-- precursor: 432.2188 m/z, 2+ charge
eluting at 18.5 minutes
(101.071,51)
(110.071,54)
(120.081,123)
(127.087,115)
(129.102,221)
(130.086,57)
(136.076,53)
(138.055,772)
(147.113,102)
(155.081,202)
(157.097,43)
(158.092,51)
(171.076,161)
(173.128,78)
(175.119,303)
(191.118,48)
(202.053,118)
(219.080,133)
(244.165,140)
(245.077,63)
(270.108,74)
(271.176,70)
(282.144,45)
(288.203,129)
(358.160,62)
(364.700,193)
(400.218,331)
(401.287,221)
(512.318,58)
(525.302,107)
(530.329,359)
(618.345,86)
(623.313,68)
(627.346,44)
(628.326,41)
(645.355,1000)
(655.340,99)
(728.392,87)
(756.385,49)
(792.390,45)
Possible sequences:
  AM[Oxidation]DELLR (99%)
PTMs: oxidation on M2 | Molecular formula: C35H62N10O13S | Calculated mass: 862.4219 Da | Error: +1.4 ppm | Explained intensity: 54% | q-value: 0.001 | Precursor neutral mass: 862.423 Da
Peaks accounted for: b2-CH4SO = 155.08, y1-NH3 = 158.09, y1 = 175.12, b2 = 219.08, internal DE = 245.08, b3-CH4SO = 270.11, y2-NH3 = 271.18, y2 = 288.20, internal DEL = 358.16, precursor-CH4SO++ = 400.22, y3 = 401.29, y4-H2O = 512.32, y4 = 530.33, y5-H2O = 627.35, y5-NH3 = 628.33, y5 = 645.36, y6-CH4SO = 728.39, y6 = 792.39

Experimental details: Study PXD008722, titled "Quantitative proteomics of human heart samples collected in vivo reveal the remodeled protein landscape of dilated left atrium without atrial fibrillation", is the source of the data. The material is from Homo sapiens. Sample details: material: right atrium biopsy; clinical group: mitral valve regurgitation; fraction: 10. The digest was prepared with trypsin. Instrument = Q Exactive; fragmentation = HCD.